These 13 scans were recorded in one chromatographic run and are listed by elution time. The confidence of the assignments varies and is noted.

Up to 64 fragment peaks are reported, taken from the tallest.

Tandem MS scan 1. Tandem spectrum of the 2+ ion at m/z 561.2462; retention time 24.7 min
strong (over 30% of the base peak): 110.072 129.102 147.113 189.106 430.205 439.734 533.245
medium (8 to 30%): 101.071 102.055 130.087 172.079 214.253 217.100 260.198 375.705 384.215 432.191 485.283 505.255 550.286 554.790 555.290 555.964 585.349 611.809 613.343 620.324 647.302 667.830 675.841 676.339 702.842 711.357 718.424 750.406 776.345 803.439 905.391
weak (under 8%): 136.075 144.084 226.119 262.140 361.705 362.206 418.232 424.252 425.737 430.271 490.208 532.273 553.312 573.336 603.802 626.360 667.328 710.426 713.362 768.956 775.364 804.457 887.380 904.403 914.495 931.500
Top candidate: CLEEN(+0.98)NGVDK
Match confidence: 60%
Lower-ranked matches: CLEENN(+0.98)GVDK, 40%
Localization is not certain.
Assigned peaks, assuming the first: 102.055 (E immonium) | 129.102 (y1-H2O) | 130.087 (y1-NH3) | 147.113 (y1) | 189.106 (a2) | 217.100 (b2) | 262.140 (y2) | 418.232 (y4) | 532.273 (y5) | 647.302 (y6) | 776.345 (y7) | 887.380 (y8-H2O) | 905.391 (y8)

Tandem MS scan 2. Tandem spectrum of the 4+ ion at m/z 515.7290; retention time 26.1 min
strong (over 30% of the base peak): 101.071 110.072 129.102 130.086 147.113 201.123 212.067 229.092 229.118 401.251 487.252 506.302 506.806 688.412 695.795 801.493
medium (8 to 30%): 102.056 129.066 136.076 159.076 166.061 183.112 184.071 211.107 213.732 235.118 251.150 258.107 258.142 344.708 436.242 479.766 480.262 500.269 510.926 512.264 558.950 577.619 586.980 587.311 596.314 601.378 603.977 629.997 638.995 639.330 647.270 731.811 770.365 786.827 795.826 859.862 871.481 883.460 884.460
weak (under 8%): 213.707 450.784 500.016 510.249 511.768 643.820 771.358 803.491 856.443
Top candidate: NNLGAEAPHQN(+0.98)GECHPNEK
Match confidence: 70%
Assigned peaks: 101.071 (Q immonium) | 102.056 (E immonium) | 110.072 (H immonium) | 129.102 (y1-H2O) | 130.086 (y1-NH3) | 147.113 (y1) | 212.067 (b2-NH3) | 229.092 (b2) | 258.107 (int. GAE) | 258.142 (y2-H2O) | 487.252 (y4) | 647.270 (y11++) | 695.795 (y12++) | 786.827 (y14-H2O++) | 795.826 (y14++) | 859.862 (y16++)

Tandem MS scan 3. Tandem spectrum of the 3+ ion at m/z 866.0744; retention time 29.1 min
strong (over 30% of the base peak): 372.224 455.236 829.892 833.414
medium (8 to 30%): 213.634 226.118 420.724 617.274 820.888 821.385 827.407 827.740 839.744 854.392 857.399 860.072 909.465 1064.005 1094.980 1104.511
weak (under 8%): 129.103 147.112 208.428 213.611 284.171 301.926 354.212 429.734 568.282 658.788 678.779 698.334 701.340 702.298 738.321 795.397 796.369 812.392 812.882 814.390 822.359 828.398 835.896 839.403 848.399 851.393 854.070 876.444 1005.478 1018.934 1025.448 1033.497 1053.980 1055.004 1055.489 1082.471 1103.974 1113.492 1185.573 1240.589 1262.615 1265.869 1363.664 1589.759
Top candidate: RAQQRAES(+79.97)PETSAVESTQSTPQK
Match confidence: 90%
Calculated monoisotopic mass: 2595.1926 Da; Explained intensity: 66%; Source protein: Sister chromatid cohesion protein PDS5 homolog B (Pds5b, Q4VA53); Species: Mus musculus; Stretches of unproven order: R1-E7, S12-V14, S16-T20, P21-Q22
Assigned peaks: 129.103 (y1-H2O) | 147.112 (y1) | 226.118 (int. PQ) | 354.212 (y3-H2O) | 372.224 (y3) | 420.724 (b7++) | 455.236 (b8-H3PO4++) | 568.282 (b10-H3PO4++) | 617.274 (b10++) | 658.788 (b11-H2O++) | 702.298 (b12-H2O++) | 738.321 (b13-NH3++) | 795.397 (y15++) | 796.369 (b14++) | 829.892 (y16-H3PO4++) | 833.414 (parent-H3PO4+++) | 860.072 (parent-H2O+++) | 876.444 (y8) | 909.465 (b8-H3PO4) | 1005.478 (y9) | 1064.005 (b20-H3PO4++) | 1103.974 (b20-H2O++) | 1104.511 (b9) | 1262.615 (y12) | 1363.664 (y13) | 1589.759 (y15)

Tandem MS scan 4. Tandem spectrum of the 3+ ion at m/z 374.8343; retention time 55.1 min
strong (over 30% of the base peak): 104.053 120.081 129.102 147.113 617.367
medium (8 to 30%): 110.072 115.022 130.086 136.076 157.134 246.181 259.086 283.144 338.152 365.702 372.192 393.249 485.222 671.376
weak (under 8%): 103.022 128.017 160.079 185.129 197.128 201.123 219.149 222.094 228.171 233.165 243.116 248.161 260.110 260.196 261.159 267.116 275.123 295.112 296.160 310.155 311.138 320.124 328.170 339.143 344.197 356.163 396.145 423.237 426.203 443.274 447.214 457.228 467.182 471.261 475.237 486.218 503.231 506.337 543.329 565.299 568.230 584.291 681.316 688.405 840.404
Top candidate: MYFLTAHHC
Match confidence: 80%
Assigned peaks: 104.053 (M immonium) | 110.072 (H immonium) | 120.081 (F immonium) | 136.076 (Y immonium) | 259.086 (y2) | 267.116 (a2) | 295.112 (b2) | 396.145 (y3) | 423.237 (int. LTAH) | 447.214 (int. TAHH) | 467.182 (y4) | 568.230 (y5) | 681.316 (y6)

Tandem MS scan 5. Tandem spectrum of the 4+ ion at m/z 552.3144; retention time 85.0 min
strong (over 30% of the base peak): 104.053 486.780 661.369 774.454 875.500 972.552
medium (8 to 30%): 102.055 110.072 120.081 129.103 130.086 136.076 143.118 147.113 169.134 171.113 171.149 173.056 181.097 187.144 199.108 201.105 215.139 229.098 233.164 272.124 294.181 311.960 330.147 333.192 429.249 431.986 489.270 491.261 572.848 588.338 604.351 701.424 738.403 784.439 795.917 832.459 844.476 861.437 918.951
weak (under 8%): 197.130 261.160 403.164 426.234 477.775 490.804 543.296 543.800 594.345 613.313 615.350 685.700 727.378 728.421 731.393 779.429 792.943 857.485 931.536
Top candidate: VAS(-18.01)SVPVENFTIHGGLSRILK
Match confidence: 10%
Lower-ranked matches: VASS(-18.01)VPVENFTIHGGLSRILK, 10%; VASSVPVE(-18.01)NFTIHGGLSRILK, 10%
Localization is not certain.
Assigned peaks, assuming the first: 102.055 (E immonium) | 110.072 (H immonium) | 120.081 (F immonium) | 129.103 (y1-H2O) | 130.086 (y1-NH3) | 143.118 (a2) | 147.113 (y1) | 171.113 (b2) | 187.144 (y3++) | 426.234 (b5) | 490.804 (y9++) | 594.345 (y16+++) | 604.351 (b7-H2O) | 728.421 (y13++) | 784.439 (y14-NH3++) | 792.943 (y14++) | 795.917 (b16++) | 931.536 (y17-H2O++)

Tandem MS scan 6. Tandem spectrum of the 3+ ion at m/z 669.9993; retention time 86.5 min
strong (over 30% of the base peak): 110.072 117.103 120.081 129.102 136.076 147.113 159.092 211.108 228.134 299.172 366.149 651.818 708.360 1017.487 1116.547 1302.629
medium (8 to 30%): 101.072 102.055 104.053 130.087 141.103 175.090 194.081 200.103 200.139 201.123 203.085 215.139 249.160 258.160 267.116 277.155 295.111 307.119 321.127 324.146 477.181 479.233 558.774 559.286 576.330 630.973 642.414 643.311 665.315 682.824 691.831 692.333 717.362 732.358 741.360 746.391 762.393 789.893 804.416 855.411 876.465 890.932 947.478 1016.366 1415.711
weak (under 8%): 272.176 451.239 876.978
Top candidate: VQAMYIWVD(-18.01)GTGEGLRCK
Match confidence: 55%
Lower-ranked matches: VQAMYIWVDGT(-18.01)GEGLRCK, 30%
Localization is not certain.
Source protein: Glutamine synthetase (Glul, P15105); Species: Mus musculus
Assigned peaks, assuming the first: 101.072 (Q immonium) | 102.055 (E immonium) | 104.053 (M immonium) | 129.102 (y1-H2O) | 130.087 (y1-NH3) | 136.076 (Y immonium) | 147.113 (y1) | 159.092 (W immonium) | 175.090 (int. AM-CO) | 200.103 (int. QA) | 200.139 (a2) | 203.085 (int. AM) | 211.108 (b2-NH3) | 228.134 (b2) | 249.160 (int. YI-CO) | 267.116 (int. MY-CO) | 277.155 (int. YI) | 295.111 (int. MY) | 299.172 (b3) | 366.149 (int. AMY) | 479.233 (int. AMYI) | 558.774 (y11++) | 576.330 (y5) | 651.818 (y12++) | 708.360 (y13++) | 762.393 (y7) | 789.893 (y14++) | 855.411 (y15++) | 890.932 (y16++) | 1017.487 (y10) | 1116.547 (y11) | 1302.629 (y12) | 1415.711 (y13)

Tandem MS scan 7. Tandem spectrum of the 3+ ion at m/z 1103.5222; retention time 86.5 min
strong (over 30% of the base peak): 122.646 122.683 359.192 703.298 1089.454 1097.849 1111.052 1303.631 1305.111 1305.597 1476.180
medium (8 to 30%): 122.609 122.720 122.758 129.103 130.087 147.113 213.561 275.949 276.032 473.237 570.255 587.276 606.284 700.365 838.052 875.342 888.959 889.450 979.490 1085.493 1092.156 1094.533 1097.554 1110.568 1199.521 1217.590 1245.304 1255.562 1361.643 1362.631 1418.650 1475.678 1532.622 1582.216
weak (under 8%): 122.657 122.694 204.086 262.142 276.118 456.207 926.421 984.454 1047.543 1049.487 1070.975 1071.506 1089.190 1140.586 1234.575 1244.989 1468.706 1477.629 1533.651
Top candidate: WRMNN(+0.98)GDVDLTNDRYSMVGGNLVINNPDK
Match confidence: 85%
Calculated monoisotopic mass: 3307.5350 Da; Explained intensity: 59%; Source protein: Contactin-1 (Cntn1, P12960); Species: Mus musculus; Stretches of unproven order: W1-N5, G6-D7, V8-D9, L10-D13, R14-Y15, S16-V18, G19-L22
Assigned peaks: 129.103 (y1-H2O) | 130.087 (y1-NH3) | 147.113 (y1) | 262.142 (y2) | 359.192 (y3) | 456.207 (y4-NH3) | 473.237 (y4) | 570.255 (b4-H2O) | 587.276 (y5) | 700.365 (y6) | 703.298 (b5) | 875.342 (b7) | 888.959 (y16++) | 926.421 (b15++) | 1089.454 (b9) | 1097.849 (parent-NH3+++) | 1110.568 (y20++) | 1140.586 (y11) | 1217.590 (y22++) | 1255.562 (b22++) | 1303.631 (y24++) | 1305.111 (b23++) | 1361.643 (b24++) | 1418.650 (b25++) | 1475.678 (b26++) | 1476.180 (b26++ iso1) | 1532.622 (b13)

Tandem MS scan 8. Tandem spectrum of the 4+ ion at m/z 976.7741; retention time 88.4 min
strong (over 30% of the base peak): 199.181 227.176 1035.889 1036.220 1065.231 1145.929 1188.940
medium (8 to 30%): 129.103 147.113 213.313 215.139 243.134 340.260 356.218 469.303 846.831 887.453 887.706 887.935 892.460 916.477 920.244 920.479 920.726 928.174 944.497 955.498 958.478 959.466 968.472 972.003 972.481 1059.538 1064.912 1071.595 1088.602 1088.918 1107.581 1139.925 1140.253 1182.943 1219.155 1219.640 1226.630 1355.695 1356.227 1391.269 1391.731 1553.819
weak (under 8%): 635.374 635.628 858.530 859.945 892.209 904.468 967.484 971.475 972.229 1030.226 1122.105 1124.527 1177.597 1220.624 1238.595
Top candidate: LLLENGASPN(+0.98)LATTAGHTPLHTAAREGHVDTALALLEK
Match confidence: 20%
Lower-ranked matches: LLLEN(+0.98)GASPNLATTAGHTPLHTAAREGHVDTALALLEK, 20%
Localization is not certain.
Assigned peaks, assuming the first: 129.103 (y1-H2O) | 147.113 (y1) | 199.181 (a2) | 215.139 (int. LE-CO) | 227.176 (b2) | 243.134 (int. LE) | 340.260 (b3) | 356.218 (int. LLE) | 469.303 (b4) | 858.530 (y8) | 1036.220 (y30+++) | 1065.231 (y31+++) | 1071.595 (y20++) | 1088.918 (y32+++) | 1122.105 (y21++) | 1145.929 (y34+++) | 1177.597 (b12-NH3) | 1188.940 (y35+++) | 1219.155 (y23++) | 1226.630 (y36+++) | 1553.819 (y30++)

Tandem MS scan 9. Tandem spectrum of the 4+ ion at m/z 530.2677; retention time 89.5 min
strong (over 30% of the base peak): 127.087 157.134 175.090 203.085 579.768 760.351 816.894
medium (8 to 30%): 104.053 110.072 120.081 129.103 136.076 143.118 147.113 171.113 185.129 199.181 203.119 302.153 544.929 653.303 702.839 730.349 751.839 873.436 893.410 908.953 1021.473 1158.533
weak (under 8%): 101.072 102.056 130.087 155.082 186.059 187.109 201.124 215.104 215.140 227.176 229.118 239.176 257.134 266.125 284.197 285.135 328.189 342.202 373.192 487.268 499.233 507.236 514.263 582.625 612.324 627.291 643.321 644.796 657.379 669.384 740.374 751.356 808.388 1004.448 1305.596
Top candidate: AMVALIDVFHQYSGREGD(-18.01)K
Match confidence: 60%
Lower-ranked matches: AMVALIDVFHQYSGRE(-18.01)GDK, 20%
Localization is not certain.
Assigned peaks, assuming the first: 101.072 (Q immonium) | 102.056 (E immonium) | 104.053 (M immonium) | 110.072 (H immonium) | 120.081 (F immonium) | 129.103 (y1-H2O) | 130.087 (y1-NH3) | 136.076 (Y immonium) | 143.118 (int. VA-CO) | 147.113 (y1) | 157.134 (int. AL-CO) | 171.113 (int. VA) | 175.090 (a2) | 185.129 (int. AL) | 187.109 (int. DV-CO) | 199.181 (int. LI-CO) | 201.124 (int. ID-CO) | 203.085 (b2) | 215.104 (int. DV) | 227.176 (int. LI) | 229.118 (int. ID) | 266.125 (int. HQ) | 284.197 (int. VAL) | 285.135 (y5-NH3++) | 302.153 (b3) | 328.189 (int. IDV) | 342.202 (int. LID) | 373.192 (b4) | 499.233 (int. DVFH) | 507.236 (y13+++) | 544.929 (y14+++) | 579.768 (y10++) | 582.625 (y15+++) | 643.321 (y6) | 644.796 (y11-NH3++) | 653.303 (y11++) | 702.839 (y12++) | 730.349 (y7) | 751.839 (y13-NH3++) | 760.351 (y13++) | 816.894 (y14++) | 873.436 (y15++) | 893.410 (y8) | 908.953 (y16++) | 1004.448 (y9-NH3) | 1021.473 (y9) | 1158.533 (y10) | 1305.596 (y11)

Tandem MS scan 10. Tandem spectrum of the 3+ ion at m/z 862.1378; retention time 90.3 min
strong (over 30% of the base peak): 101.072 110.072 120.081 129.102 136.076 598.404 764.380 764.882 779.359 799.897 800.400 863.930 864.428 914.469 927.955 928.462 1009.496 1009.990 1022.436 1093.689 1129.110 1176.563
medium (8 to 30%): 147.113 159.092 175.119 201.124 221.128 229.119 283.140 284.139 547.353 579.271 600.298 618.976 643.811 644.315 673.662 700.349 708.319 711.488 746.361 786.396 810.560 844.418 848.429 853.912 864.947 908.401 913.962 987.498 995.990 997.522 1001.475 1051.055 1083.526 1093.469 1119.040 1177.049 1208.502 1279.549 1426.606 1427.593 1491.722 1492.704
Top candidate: VN(+0.98)LGVGAYRTDESQPWVLPVVRK
Match confidence: 85%
Calculated monoisotopic mass: 2583.3809 Da; Explained intensity: 30%; Source protein: Aspartate aminotransferase, cytoplasmic (Got1, P05201); Species: Mus musculus; Stretches of unproven order: V1-L3, G4-V5, G6-Q14, P15-W16, P19-R22
Assigned peaks: 101.072 (Q immonium) | 129.102 (y1-H2O) | 136.076 (Y immonium) | 147.113 (y1) | 159.092 (W immonium) | 547.353 (y9++) | 598.404 (y5) | 711.488 (y6) | 746.361 (b14++) | 810.560 (y7) | 914.469 (b9-NH3) | 928.462 (b17-H2O++) | 1051.055 (y18++) | 1093.689 (y9) | 1129.110 (y20++) | 1491.722 (b14)

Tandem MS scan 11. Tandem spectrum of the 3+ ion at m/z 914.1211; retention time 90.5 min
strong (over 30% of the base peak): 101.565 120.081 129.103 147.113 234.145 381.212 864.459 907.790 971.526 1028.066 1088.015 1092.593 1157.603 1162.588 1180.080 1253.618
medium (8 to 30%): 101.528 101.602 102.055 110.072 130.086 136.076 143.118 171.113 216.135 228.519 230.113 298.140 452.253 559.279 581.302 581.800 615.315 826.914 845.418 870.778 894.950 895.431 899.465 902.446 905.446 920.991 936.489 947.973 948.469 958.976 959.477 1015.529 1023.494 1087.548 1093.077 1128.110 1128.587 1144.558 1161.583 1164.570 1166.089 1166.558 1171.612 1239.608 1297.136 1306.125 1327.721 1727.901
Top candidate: ETLMRVDLENRCQSLQEELAFSK at M+1
Match confidence: 90%
Calculated monoisotopic mass: 2738.3368 Da; Explained intensity: 44%; Source protein: Lamin-B2 (Lmnb2, P21619); Species: Mus musculus; Stretches of unproven order: T2-D7, L8-E9, N10-L15
Assigned peaks: 102.055 (a1) | 120.081 (F immonium) | 129.103 (y1-H2O) | 130.086 (y1-NH3) | 147.113 (y1) | 216.135 (y2-H2O) | 234.145 (y2) | 381.212 (y3) | 452.253 (y4) | 826.914 (y14++) | 845.418 (b7) | 870.778 (y22+++) | 894.950 (b15++) | 907.790 (parent-H2O+++) | 947.973 (y16++) | 948.469 (y16++ iso1) | 958.976 (b16++) | 959.477 (b16++ iso1) | 1023.494 (b17++) | 1087.548 (b9) | 1088.015 (b18++) | 1144.558 (b19++) | 1180.080 (b20++) | 1253.618 (b21++) | 1297.136 (b22++)

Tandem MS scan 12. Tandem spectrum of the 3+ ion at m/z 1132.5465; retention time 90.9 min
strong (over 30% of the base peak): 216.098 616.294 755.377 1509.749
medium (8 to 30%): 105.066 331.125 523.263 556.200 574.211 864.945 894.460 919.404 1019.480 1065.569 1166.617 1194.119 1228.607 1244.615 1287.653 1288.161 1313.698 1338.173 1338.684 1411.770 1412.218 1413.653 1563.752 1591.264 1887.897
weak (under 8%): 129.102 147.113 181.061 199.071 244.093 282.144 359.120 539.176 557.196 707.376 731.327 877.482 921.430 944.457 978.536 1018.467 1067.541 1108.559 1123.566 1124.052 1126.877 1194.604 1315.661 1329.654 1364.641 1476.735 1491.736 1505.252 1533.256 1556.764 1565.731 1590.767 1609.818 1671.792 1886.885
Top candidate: SQDGGEFTSTGLALASHQVPPSPLVSTN(+0.98)GPGEEK
Match confidence: 90%
Calculated monoisotopic mass: 3394.6165 Da; Explained intensity: 64%; Source protein: Homer protein homolog 3 (Homer3, Q99JP6); Species: Mus musculus; Stretches of unproven order: S1-Q2, G4-E6, S9-L12, A13-L14, A15-V19, P20-S22, P23-L24, S26-T27, G29-E33
Assigned peaks: 129.102 (y1-H2O) | 147.113 (y1) | 199.071 (b2-NH3) | 216.098 (b2) | 244.093 (int. QD) | 282.144 (int. PPS) | 331.125 (b3) | 359.120 (int. DGGE) | 556.200 (b6-H2O) | 574.211 (b6) | 616.294 (y6) | 731.327 (y7) | 755.377 (y15++) | 919.404 (y9) | 1018.467 (y10) | 1108.559 (y22++) | 1124.052 (b23-H2O++) | 1126.877 (parent-NH3+++) | 1228.607 (y12) | 1287.653 (y26++) | 1288.161 (y26++ iso1) | 1329.654 (y27-NH3++) | 1338.173 (y27++) | 1338.684 (y27++ iso1) | 1364.641 (b14) | 1491.736 (y15-H2O) | 1509.749 (y15) | 1533.256 (y31++) | 1590.767 (y32++) | 1591.264 (y32++ iso1) | 1886.885 (b19) | 1887.897 (b19 iso1)

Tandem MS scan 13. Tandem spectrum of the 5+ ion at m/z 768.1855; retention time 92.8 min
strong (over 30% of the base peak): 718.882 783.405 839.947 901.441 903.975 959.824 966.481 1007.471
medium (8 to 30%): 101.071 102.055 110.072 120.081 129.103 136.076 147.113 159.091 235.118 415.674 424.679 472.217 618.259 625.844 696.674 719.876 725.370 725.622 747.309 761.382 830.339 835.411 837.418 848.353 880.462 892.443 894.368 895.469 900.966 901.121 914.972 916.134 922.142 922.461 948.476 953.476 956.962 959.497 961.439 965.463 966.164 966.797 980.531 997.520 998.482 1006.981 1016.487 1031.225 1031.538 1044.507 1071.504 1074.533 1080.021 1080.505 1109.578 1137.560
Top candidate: HPN(-17.03)GTQETILLNHTFNETQIEWFRAGSALNRMK
Match confidence: 30%
Lower-ranked matches: HPNGTQ(-17.03)ETILLNHTFNETQIEWFRAGSALNRMK, 5%
Localization is not certain.
Assigned peaks, assuming the first: 101.071 (Q immonium) | 102.055 (E immonium) | 110.072 (H immonium) | 120.081 (F immonium) | 129.103 (y1-H2O) | 147.113 (y1) | 159.091 (W immonium) | 235.118 (b2) | 415.674 (b8-H2O++) | 424.679 (b8++) | 472.217 (b9-H2O++) | 618.259 (b6) | 625.844 (y11++) | 718.882 (y12++) | 747.309 (b7) | 761.382 (b14-H2O++) | 783.405 (y13++) | 830.339 (b8-H2O) | 835.411 (b15-NH3++) | 839.947 (y14++) | 848.353 (b8) | 895.469 (y15-NH3++) | 903.975 (y15++) | 959.497 (y24+++) | 959.824 (y24+++ iso1) | 961.439 (b9) | 965.463 (b17++) | 1006.981 (b18-H2O++) | 1007.471 (b18-NH3++) | 1071.504 (b19-NH3++) | 1074.533 (b10) | 1080.021 (b19++)

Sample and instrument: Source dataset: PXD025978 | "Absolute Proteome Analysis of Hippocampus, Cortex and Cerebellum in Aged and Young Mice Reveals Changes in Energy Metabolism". This one is from Mus musculus. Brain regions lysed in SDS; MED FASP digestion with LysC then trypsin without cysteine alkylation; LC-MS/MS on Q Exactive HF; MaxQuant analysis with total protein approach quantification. Experimental condition: strain: C57BL/10J; extract: SDS lysate, MED FASP LysC and trypsin digest. The digesting enzyme was trypsin. How were the spectra acquired? On Q Exactive HF, using HCD.